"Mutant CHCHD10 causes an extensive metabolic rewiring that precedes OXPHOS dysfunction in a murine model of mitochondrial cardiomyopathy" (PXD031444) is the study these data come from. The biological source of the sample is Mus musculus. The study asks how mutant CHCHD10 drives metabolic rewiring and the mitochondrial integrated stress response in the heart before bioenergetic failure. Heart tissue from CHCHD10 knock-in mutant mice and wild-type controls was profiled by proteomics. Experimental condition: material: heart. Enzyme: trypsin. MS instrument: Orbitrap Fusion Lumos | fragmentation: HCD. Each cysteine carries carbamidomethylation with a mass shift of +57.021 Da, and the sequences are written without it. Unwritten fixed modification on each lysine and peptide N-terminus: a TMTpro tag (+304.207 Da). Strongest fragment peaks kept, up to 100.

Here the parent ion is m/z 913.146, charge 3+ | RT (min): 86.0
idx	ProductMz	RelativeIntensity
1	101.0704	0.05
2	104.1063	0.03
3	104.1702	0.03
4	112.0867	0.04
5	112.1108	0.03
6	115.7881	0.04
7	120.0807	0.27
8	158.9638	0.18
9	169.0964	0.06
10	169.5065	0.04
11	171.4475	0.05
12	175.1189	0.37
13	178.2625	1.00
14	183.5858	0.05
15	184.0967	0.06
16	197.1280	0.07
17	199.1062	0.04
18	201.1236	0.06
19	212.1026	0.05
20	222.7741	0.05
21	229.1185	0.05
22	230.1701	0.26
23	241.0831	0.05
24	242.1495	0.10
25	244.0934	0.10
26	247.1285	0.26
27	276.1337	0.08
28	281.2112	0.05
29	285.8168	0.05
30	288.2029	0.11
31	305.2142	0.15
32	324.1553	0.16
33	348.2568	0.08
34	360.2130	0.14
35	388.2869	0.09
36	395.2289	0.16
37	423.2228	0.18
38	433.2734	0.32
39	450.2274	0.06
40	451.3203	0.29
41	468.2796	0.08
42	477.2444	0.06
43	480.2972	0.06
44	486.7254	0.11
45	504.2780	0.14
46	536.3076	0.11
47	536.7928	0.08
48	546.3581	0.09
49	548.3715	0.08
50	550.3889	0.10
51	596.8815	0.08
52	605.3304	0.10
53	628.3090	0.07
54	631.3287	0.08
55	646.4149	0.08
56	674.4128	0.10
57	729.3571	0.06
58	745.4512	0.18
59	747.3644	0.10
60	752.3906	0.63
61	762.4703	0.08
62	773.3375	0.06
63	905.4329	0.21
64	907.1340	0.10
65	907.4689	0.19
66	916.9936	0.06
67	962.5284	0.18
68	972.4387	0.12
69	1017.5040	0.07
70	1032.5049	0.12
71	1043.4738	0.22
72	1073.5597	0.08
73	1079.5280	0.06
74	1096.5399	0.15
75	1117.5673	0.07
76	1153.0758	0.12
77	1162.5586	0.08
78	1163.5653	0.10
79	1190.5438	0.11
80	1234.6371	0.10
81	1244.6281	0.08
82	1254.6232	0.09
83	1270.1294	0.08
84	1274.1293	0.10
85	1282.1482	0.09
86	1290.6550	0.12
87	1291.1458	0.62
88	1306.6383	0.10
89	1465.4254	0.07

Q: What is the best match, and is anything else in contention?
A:
1. QLQALTCDLESLRGTNESLER (0.99)

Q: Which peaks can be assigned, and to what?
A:
101.0704: imm Q
112.0867: imm R-NH3
175.1189: y1
305.2142: tag ion
433.2734: b1
504.2780: y4
546.3581: b2
631.3287: y11++
646.4149: a3
674.4128: b3
729.3571: y6-H2O
745.4512: b4
747.3644: y6
752.3906: y13++
905.4329: y8
907.1340: precursor-H2O+++
907.4689: precursor-NH3+++
916.9936: b13++
1032.5049: y18++
1096.5399: y19++
1117.5673: b17++
1153.0758: y20++
1234.6371: b8
1244.6281: y11-NH3
1282.1482: b20++

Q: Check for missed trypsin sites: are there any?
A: Missed after R13; count 1.

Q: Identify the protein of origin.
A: Glial fibrillary acidic protein (Gfap, P03995), residues 285 to 305.

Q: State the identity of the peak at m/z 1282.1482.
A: m/z 1282.1482 is due to b20++, that is, the first 20 residues (QLQALTCDLESLRGTNESLE), charge 2+.

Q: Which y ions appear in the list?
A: y1, y4, y6, y8, y11, y13, y18, y19 and y20.